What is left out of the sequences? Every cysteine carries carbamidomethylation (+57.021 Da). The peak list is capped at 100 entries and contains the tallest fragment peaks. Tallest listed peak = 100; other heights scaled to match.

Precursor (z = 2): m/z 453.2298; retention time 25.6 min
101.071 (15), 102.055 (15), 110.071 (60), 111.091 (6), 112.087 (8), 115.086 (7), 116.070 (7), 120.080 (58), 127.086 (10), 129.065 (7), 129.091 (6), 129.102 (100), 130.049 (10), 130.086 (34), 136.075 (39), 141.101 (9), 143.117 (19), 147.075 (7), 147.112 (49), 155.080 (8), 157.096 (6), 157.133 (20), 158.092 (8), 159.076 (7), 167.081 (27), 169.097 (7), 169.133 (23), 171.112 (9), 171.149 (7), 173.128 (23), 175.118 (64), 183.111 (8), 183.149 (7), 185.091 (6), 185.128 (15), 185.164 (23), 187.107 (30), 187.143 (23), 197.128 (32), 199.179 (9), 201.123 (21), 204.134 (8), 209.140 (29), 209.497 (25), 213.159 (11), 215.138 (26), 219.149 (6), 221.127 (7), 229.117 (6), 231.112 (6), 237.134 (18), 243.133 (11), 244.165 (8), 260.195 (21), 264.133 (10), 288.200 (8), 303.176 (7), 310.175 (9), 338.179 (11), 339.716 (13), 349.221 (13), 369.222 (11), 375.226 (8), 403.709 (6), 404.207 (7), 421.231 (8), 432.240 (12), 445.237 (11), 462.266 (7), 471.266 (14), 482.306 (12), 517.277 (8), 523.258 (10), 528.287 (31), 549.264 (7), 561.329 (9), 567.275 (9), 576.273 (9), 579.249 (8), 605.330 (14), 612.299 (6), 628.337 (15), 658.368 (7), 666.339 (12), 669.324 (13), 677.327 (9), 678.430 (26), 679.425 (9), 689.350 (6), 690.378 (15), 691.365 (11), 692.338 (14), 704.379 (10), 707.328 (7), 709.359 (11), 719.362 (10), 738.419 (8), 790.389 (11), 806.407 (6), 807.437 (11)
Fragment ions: none made
Possible peptides: not identified
Neutral mass: 904.445 Da

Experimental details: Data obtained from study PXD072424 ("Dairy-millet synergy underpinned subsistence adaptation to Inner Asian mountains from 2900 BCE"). The origin of the sample is Homo sapiens. Recorded for this sample: material: dental calculus; extract: EDTA demineralization, FASP tryptic digest. Cleaved with trypsin. Instrument: Q Exactive HF.